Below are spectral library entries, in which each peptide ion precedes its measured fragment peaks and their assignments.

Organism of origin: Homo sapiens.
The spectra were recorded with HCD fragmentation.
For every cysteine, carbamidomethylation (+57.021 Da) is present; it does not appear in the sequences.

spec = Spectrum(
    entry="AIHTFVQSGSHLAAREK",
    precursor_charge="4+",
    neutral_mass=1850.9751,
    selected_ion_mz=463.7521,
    ions={101.0715: (29, "imm. Q"), 102.0555: (6, "imm. E"), 110.0717: (63, "imm. H"), 120.0810: (26, "imm. F"), 129.1025: (23, "y1-H2O"), 130.0866: (10, "y1-NH3"), 136.0760: 9, 147.1131: (14, "y1"), 157.1336: (13, "a2"), 204.1344: 16, 209.1038: 11, 221.1038: (7, "internal-HT-H2O"), 239.1139: (13, "internal-HT"), 251.1507: (10, "internal-IH"), 262.6520: 6, 271.6581: 34, 298.6821: 7, 312.1874: 5, 321.1924: 39, 322.1881: (20, "b3"), 341.1571: 6, 348.6933: 7, 361.0254: 8, 369.1505: (9, "internal-SGSH"), 389.2072: 8, 389.5375: 17, 405.2247: (25, "b4-H2O"), 412.7407: (23, "y7^2+"), 423.2355: (23, "b4"), 431.0873: 11, 446.2363: 13, 446.9862: 9, 452.1875: 8, 454.2382: 6, 456.2570: (10, "y8^2+"), 480.1831: 13, 482.2352: 7, 484.7678: (21, "y9^2+"), 503.2943: (16, "y4"), 510.7536: 7, 519.2723: 15, 519.7582: 17, 524.2983: 6, 527.9349: 11, 528.2834: (100, "y10^2+"), 528.6273: 9, 542.3093: (11, "a5"), 549.9598: 11, 551.6164: 8, 552.2934: (41, "b5-H2O"), 559.3228: 7, 566.2817: 6, 570.3039: (36, "b5"), 574.3318: (59, "y5"), 574.7950: 23, 583.3076: (24, "y11-H2O^2+"), 583.8007: (91, "y11-NH3^2+"), 592.3129: (18, "y11^2+"), 651.3627: (6, "b6-H2O"), 669.3721: (21, "b6"), 687.4147: (41, "y6"), 690.8714: 11, 722.8729: 14, 824.4698: (6, "y7")}
)
Certainty: secure

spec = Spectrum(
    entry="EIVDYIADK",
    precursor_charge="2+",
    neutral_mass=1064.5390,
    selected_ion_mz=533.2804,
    ions={110.5541: 7, 110.5607: 4, 117.7976: 2, 119.9483: 2, 120.0820: 10, 129.0672: 27, 129.1034: (30, "y1-H2O"), 130.0873: (18, "y1-NH3"), 136.0159: 2, 136.0768: (27, "imm. Y"), 141.0669: 3, 143.1196: 4, 147.1038: 3, 147.1142: (25, "y1"), 149.0453: 3, 167.0566: 3, 169.0982: 6, 169.4100: 3, 170.1189: 5, 173.1286: 4, 175.1191: 3, 180.5855: 3, 185.1660: 4, 187.1087: (8, "internal-VD-CO"), 197.1298: 66, 213.9942: 8, 215.1048: (39, "internal-VD"), 215.1402: (100, "a2"), 217.6846: 3, 221.0856: 20, 225.0433: 18, 225.1246: (7, "b2-H2O"), 239.0958: 16, 242.4102: 3, 243.1354: (9, "b2"), 249.1614: 7, 251.1040: (22, "internal-DY-CO"), 255.0200: 6, 262.1416: (46, "y2"), 279.0989: (19, "internal-DY"), 284.0112: 6, 289.2096: 5, 296.1975: 5, 297.1583: 4, 299.0638: 4, 300.1576: (4, "internal-IAD"), 315.1652: (5, "y3-H2O"), 324.1931: (10, "b3-H2O"), 333.1469: 5, 333.1797: (78, "y3"), 378.1689: (16, "internal-VDY"), 392.1839: (17, "internal-DYI"), 393.2157: 6, 439.2222: (24, "b4-H2O"), 442.2123: 18, 442.2693: 6, 446.2632: (35, "y4"), 463.2201: (8, "internal-DYIA"), 609.3301: (58, "y5"), 706.3359: (5, "y6-H2O"), 724.3543: (87, "y6"), 823.4224: (37, "y7")}
)
Certainty: secure

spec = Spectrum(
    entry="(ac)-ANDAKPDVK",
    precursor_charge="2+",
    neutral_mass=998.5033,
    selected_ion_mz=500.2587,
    ions={114.0554: (12, "b1"), 129.1026: (65, "y1-H2O"), 130.0865: (23, "y1-NH3"), 147.1130: (41, "y1"), 183.1493: 5, 184.0723: 2, 200.1398: (8, "internal-AK"), 202.0823: (5, "internal-ND-CO"), 211.1448: 2, 212.0668: 3, 213.0509: 2, 213.0872: (11, "internal-PD"), 228.0983: (10, "b2"), 228.1709: (18, "y2-H2O"), 229.1551: (5, "y2-NH3"), 230.0775: (21, "internal-ND"), 246.1815: (100, "y2"), 284.0864: 3, 296.1607: 1, 297.1193: 2, 297.1565: 3, 301.1145: (14, "internal-NDA"), 312.1557: (12, "internal-PDV"), 315.1300: (5, "a3"), 323.1714: 4, 326.0978: (4, "b3-NH3"), 329.2000: (2, "y6^2+"), 330.1660: 2, 341.1828: (10, "internal-KPD"), 343.1252: (54, "b3"), 361.2065: (3, "y3"), 369.1396: 3, 386.1664: (2, "a4"), 386.7128: (2, "y7^2+"), 394.1691: 3, 395.2341: 2, 396.1526: (2, "b4-H2O"), 397.1358: (4, "b4-NH3"), 412.1831: 2, 412.2236: 8, 413.2220: 1, 414.1624: (21, "b4"), 440.2512: (10, "y4-H2O"), 443.7351: (2, "y8^2+"), 458.2616: (44, "y4"), 494.2606: 2, 507.2200: 2, 511.2952: 2, 524.2421: (2, "b5-H2O"), 525.2313: (2, "b5-NH3"), 527.2465: 6, 568.3433: (2, "y5-H2O"), 586.3571: (8, "y5"), 624.2628: 2, 626.3137: 3, 641.2903: 10, 657.3940: (15, "y6"), 736.3311: (2, "b7-H2O"), 737.3081: (3, "b7-NH3"), 740.3574: 2, 754.3351: (34, "b7"), 772.4225: (8, "y7"), 869.4432: (2, "y8-NH3"), 886.4642: (3, "y8")}
)
Certainty: secure

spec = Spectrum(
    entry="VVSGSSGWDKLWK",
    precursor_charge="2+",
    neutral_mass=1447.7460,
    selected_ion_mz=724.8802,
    ions={110.0721: 8, 115.0155: 3, 120.0816: 23, 122.3485: 3, 129.0957: 3, 129.1027: (29, "y1-H2O"), 130.0060: 3, 130.0866: (9, "y1-NH3"), 136.0761: 8, 143.1569: 3, 145.0617: (4, "internal-SG"), 147.1131: (18, "y1"), 159.0921: (27, "imm. W"), 169.8094: 3, 171.1490: (100, "a2"), 171.1628: 4, 175.1190: 7, 194.7174: 4, 194.7506: 4, 194.7729: 4, 199.1441: (50, "b2"), 215.1020: 4, 215.1390: 8, 243.1339: 5, 244.1293: (6, "internal-DK"), 249.1265: 4, 333.1922: (20, "y2"), 446.2778: (7, "y3"), 504.5787: 5, 510.2703: (7, "y8^2+"), 574.3727: (16, "y4"), 625.8096: (48, "y11^2+"), 675.3444: (7, "y12^2+"), 708.8700: 6, 805.3329: 6, 869.0057: 5, 900.4230: 10, 918.4342: 18, 932.4881: (17, "y7"), 967.4749: 8, 1019.5228: (21, "y8"), 1104.5217: 10, 1107.5450: 9, 1164.5740: 7, 1232.6056: (7, "y11-H2O"), 1242.8936: 6, 1250.6173: (73, "y11"), 1253.6399: 7}
)
Certainty: secure

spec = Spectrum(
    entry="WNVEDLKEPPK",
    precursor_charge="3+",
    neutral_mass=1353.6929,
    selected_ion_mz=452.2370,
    ions={101.0173: 20, 102.0555: (10, "imm. E"), 110.0717: 15, 120.0811: 23, 129.1024: (59, "y1-H2O"), 130.0654: 21, 130.0864: (24, "y1-NH3"), 131.0493: 5, 132.0810: 19, 136.0759: 12, 147.1129: (36, "y1"), 159.0918: (59, "imm. W"), 170.0602: 52, 175.1191: 19, 185.1648: 7, 186.1239: 22, 187.0865: 11, 189.1234: 5, 193.7956: 4, 201.1234: 9, 213.1233: 5, 214.1010: 100, 214.1176: 8, 216.0965: 11, 218.1502: 7, 242.0959: 48, 244.0916: 5, 244.1657: (19, "y2"), 248.1601: 5, 284.1031: (13, "b2-NH3"), 301.1288: (5, "b2"), 323.2071: (5, "y3-H2O"), 325.1337: 5, 326.1350: 6, 331.2342: 7, 341.2183: (51, "y3"), 343.1432: 16, 356.2233: (22, "y6^2+"), 389.2509: 7, 394.7163: 15, 442.7457: 27, 446.5629: (6, "parent-NH3^3+"), 460.2881: 23, 469.2520: (6, "y8-H2O^2+"), 470.2605: (9, "y4"), 478.2574: (5, "y8^2+"), 527.7924: (7, "y9^2+"), 559.3561: 20, 560.3595: 27, 573.2262: 23, 576.3009: (4, "y10-NH3^2+"), 584.8163: (7, "y10^2+"), 597.2889: 5, 598.3566: (8, "y5"), 617.3778: 4, 627.2372: (5, "b5-NH3"), 660.4044: 42, 661.4072: 88, 686.3102: 19, 729.3502: 5, 757.3472: (19, "b6"), 772.3743: 4, 826.4692: (8, "y7"), 955.5115: (13, "y8")}
)
Certainty: secure

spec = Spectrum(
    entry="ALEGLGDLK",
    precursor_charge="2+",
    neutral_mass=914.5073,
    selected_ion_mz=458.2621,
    ions={110.0723: 2, 113.0719: 1, 120.0815: 6, 129.1029: (17, "y1-H2O"), 130.0867: (6, "y1-NH3"), 134.9938: 4, 136.0762: 3, 143.1185: (2, "internal-GL-CO"), 147.1135: (12, "y1"), 157.1342: (100, "a2"), 171.1136: (3, "internal-GL"), 173.1292: 3, 175.1196: 6, 185.1292: (28, "b2"), 201.1245: 4, 215.1400: (4, "internal-LE-CO"), 216.0987: 1, 226.1194: 3, 231.0202: 2, 242.1878: (3, "y2-H2O"), 243.1351: (3, "internal-LE"), 244.1310: 2, 254.1505: 3, 260.1979: (26, "y2"), 262.1406: 4, 282.1463: (3, "internal-LEG-H2O"), 286.1408: (4, "internal-LGD"), 300.1563: (2, "internal-LEG"), 329.1932: 6, 339.1672: 3, 343.1632: (4, "internal-GLGD"), 357.2151: (3, "y3-H2O"), 371.1932: (2, "b4"), 375.2269: (6, "y3"), 408.1872: 2, 428.2517: 3, 432.2477: (12, "y4"), 453.2525: 2, 454.1949: 10, 460.2522: 6, 472.1978: 4, 479.2526: 1, 503.3227: 4, 503.7476: 1, 522.9639: 2, 536.7265: 1, 545.3330: (5, "y5"), 557.2960: 2, 572.3178: 3, 572.7505: 2, 573.2532: 3, 585.3076: 2, 585.8258: 2, 586.3203: 1, 600.3344: 1, 602.3535: (34, "y6"), 612.3133: 3, 618.3505: 5, 644.3741: 1, 713.3845: (18, "y7-H2O"), 731.3956: (48, "y7"), 818.4663: 6, 844.4802: (2, "y8"), 905.4960: 4}
)
Certainty: secure